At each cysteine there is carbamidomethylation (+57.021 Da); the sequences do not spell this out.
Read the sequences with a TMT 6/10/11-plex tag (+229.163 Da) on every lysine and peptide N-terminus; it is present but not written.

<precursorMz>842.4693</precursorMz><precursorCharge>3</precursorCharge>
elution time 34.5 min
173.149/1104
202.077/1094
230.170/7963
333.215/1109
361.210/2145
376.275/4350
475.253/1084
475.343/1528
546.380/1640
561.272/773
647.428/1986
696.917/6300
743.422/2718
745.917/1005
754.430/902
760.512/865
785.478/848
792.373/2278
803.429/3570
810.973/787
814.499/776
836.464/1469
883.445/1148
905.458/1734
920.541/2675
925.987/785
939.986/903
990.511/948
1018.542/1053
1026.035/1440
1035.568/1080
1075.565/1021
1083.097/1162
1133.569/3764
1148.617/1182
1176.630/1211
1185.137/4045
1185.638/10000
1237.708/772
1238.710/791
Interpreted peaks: 230.170 is tag ion, 333.215 is a1, 361.210 is b1, 376.275 is y1, 475.253 is b2, 475.343 is y2, 546.380 is y3, 647.428 is y4, 696.917 is y8 2+, 745.917 is b9 2+, 754.430 is y9 2+, 760.512 is y5, 792.373 is b5, 803.429 is b10 2+, 810.973 is y10 2+, 836.464 is precursor-H2O 3+, 883.445 is b11 2+, 905.458 is b6, 920.541 is y6, 939.986 is b12 2+, 990.511 is b13 2+, 1018.542 is b7, 1026.035 is b14 2+, 1035.568 is y7, 1075.565 is b15 2+, 1083.097 is y15 2+, 1133.569 is b8
Interpretation: MNSTEILDKDCLTAVK (0.99)
Theoretical neutral mass: 2524.3849 Da | Explained intensity: 68% | From protein: Taurine catabolism dioxygenase TauD (EU348_10555, A0A411DMK7) | Residues the ladder does not order: S3-E5

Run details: Taxon: Chryseobacterium sp. P567. Sample details: strain: WX1; material: cells; time: 24 h; medium: doxycycline degradation medium. Digestion of the proteins employed trypsin. Instrument: Orbitrap Exploris 480; fragmentation: HCD.